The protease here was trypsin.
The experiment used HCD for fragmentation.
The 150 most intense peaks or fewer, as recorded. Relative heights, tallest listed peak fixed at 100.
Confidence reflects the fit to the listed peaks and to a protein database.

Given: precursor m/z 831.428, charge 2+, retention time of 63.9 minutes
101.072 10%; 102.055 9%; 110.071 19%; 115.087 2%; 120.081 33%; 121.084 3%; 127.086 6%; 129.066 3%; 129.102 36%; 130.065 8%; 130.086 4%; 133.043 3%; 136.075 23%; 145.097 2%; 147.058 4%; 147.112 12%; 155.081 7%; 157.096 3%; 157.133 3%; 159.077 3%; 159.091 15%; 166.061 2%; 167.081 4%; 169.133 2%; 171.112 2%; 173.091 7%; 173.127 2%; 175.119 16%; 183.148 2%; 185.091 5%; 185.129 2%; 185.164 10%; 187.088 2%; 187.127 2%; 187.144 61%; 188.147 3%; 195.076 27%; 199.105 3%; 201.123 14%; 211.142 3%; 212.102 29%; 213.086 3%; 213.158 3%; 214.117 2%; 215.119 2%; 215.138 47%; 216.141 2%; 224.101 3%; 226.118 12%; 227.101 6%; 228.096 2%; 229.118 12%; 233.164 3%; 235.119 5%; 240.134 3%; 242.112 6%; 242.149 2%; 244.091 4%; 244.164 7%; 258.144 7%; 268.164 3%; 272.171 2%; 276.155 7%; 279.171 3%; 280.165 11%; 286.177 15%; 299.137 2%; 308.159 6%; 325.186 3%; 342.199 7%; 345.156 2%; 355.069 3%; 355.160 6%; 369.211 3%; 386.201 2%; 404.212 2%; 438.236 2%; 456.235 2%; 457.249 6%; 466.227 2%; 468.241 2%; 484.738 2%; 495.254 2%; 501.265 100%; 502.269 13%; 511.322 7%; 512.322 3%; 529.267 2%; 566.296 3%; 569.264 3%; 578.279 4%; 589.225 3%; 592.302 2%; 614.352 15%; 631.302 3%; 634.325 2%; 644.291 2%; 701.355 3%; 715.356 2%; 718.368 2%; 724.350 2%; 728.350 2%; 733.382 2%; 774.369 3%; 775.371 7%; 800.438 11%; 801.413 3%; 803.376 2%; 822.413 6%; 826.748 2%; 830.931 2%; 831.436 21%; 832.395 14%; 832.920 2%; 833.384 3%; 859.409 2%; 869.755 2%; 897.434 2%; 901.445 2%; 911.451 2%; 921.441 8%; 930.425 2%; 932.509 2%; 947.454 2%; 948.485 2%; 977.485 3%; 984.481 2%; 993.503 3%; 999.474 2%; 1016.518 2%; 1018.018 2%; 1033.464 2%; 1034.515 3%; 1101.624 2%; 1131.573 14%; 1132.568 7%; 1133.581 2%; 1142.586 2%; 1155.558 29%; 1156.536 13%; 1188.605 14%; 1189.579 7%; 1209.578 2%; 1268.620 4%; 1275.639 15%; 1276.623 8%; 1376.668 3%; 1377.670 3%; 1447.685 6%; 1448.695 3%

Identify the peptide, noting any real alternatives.
1. TLATSGPSFWLPQEK: almost certain

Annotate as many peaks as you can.
501.265 → y4
187.144 → a2
215.138 → b2
129.102 → y1-H2O
120.081 → immonium F
159.091 → immonium W
614.352 → y5
286.177 → b3
1275.639 → y11
1131.573 → y9
1188.605 → y10
502.269 → y4 isotope
226.118 → int(PQ)
147.112 → y1
800.438 → y6
101.072 → immonium Q
102.055 → immonium E
1132.568 → y9 isotope
276.155 → y2
173.091 → int(AT)
155.081 → int(GP)
258.144 → y2-H2O
822.413 → precursor-H2O^2+
242.112 → int(SGP)
127.086 → int(GP-CO)
355.160 → int(PQE)
185.091 → int(PS)
167.081 → int(PS-H2O)
130.086 → y1-NH3
211.142 → int(LP)
224.101 → int(SGP-H2O)
157.133 → int(LA-CO)
1376.668 → y12
566.296 → y9^2+
121.084 → immonium F isotope
1377.670 → y12 isotope
157.096 → int(PS-CO)
268.164 → b3-H2O
1034.515 → y8
188.147 → a2 isotope
369.211 → b4-H2O
386.201 → y3-H2O
404.212 → y3
468.241 → int(LPQE)
1016.518 → y8-H2O
185.129 → int(LA)
715.356 → b8
216.141 → b2 isotope
724.350 → y13^2+
145.097 → int(AT-CO)
183.148 → int(LP-CO)

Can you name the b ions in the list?
b2, b3 and b8.

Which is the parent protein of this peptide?
Ciliary microtubule-associated protein 2 (CIMAP2, Q3ZCV2), residues 307 to 321.

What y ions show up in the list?
y1, y2, y3, y4, y5, y6, y8, y9, y10, y11, y12 and y13.

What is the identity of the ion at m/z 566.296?
The peak at m/z 566.296 is y9^2+: the last 9 residues (PSFWLPQEK), charge 2+.